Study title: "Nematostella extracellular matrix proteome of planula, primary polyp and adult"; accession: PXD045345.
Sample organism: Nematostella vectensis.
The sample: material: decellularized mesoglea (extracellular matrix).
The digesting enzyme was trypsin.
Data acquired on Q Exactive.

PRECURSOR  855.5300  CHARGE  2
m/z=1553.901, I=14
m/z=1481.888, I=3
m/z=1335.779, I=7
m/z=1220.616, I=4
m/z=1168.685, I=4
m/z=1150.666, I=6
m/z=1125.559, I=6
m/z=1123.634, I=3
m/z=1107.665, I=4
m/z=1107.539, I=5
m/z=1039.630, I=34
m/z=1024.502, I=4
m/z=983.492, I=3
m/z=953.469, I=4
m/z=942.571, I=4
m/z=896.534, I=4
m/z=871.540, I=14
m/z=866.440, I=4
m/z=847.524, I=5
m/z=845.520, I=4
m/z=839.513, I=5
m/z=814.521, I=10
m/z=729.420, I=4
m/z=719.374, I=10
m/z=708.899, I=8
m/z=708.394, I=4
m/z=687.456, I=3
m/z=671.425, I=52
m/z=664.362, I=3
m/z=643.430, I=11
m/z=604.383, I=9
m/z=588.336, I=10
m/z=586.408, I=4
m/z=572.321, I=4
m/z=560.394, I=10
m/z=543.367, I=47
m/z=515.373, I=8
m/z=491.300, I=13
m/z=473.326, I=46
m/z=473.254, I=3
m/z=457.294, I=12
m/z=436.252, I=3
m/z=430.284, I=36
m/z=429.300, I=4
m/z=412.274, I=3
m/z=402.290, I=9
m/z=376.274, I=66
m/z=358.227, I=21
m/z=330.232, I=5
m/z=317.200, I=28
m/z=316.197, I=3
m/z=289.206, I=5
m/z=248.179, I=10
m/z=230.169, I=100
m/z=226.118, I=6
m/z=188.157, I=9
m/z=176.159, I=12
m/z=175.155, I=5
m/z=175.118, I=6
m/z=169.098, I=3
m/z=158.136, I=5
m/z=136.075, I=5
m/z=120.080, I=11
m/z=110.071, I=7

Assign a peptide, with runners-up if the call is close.
(tmt)-SLLQPAGPLLDK(tmt) (confidence 99%)

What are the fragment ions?
376.274 y1
491.300 y2
604.383 y3
814.521 y5
871.540 y6
942.571 y7
1039.630 y8
317.200 b1
430.284 b2
543.367 b3
671.425 b4
839.513 b6
896.534 b7
1150.666 y9-NH3
412.274 b2-H2O
289.206 a1
402.290 a2
515.373 a3
643.430 a4
226.118 int QP
436.252 int PAGPL
230.169 tag ion